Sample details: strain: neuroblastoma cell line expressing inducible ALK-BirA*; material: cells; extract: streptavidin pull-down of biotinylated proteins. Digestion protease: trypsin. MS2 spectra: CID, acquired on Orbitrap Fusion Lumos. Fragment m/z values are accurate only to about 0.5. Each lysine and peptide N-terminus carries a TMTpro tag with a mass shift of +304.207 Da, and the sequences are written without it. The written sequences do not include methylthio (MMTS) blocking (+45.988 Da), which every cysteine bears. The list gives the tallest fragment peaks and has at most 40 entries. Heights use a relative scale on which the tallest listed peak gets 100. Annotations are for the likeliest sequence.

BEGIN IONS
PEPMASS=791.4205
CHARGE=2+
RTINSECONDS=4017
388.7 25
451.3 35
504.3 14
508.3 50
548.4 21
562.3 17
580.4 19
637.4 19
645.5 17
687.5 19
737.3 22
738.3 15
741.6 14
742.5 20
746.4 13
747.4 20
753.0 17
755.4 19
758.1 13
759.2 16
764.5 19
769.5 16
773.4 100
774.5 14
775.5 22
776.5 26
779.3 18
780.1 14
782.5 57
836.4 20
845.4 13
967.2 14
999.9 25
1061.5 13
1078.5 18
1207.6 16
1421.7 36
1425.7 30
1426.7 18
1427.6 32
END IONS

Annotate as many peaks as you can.
mz,ion
504.3,y4
746.4,y6
845.4,y7
1061.5,y9
737.3,b4
836.4,b5
1078.5,b7
1207.6,b8
580.4,a3
782.5,precursor-H2O++

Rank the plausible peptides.
SESEVLEEISR
Conf.: firm, 98%

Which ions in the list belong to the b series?
b4, b5, b7 and b8.

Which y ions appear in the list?
y4, y6, y7 and y9.